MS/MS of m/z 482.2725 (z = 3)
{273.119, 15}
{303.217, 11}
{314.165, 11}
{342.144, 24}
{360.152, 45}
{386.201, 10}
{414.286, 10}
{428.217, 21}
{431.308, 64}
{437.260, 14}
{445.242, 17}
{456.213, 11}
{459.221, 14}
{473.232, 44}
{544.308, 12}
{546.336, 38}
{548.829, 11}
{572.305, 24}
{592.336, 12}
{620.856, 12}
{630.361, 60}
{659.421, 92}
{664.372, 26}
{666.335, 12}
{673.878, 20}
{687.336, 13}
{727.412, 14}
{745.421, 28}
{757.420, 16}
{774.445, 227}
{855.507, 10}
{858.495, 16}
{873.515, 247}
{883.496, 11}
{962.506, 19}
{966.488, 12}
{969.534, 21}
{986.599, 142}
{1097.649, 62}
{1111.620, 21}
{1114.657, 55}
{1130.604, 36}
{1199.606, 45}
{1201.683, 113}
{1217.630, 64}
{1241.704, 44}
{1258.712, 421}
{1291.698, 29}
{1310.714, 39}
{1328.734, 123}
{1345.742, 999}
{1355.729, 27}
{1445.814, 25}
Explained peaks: 273.12 = internal GSQ, 303.22 = y2, 360.15 = internal SGSQ, 386.20 = internal GSQI, 414.29 = y3-NH3, 431.31 = y3, 437.26 = y7 2+, 459.22 = b5, 544.31 = a6, 546.34 = y4, 548.83 = y9-H2O 2+, 572.31 = b6, 592.34 = y10-H2O 2+, 620.86 = y11-H2O 2+, 659.42 = y5, 664.37 = y12-H2O 2+, 757.42 = y6-NH3, 774.45 = y6, 855.51 = y7-H2O, 873.52 = y7, 986.60 = y8, 1114.66 = y9, 1201.68 = y10, 1258.71 = y11, 1345.74 = y12
Top hit: VSGSQIVDIDKRK
Chance of being right: 99%
Chemical formula: C61H109N19O21
Bond coverage: 11 of 12
Organism: Mus musculus
Measured neutral mass: 1443.796 Da

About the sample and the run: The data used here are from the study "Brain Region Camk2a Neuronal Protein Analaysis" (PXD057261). Species: Mus musculus. The sample: extract: BONCAT-labelled protein enrichment (DBCO beads). Proteolytic enzyme: trypsin. Instrument for these spectra: timsTOF Pro.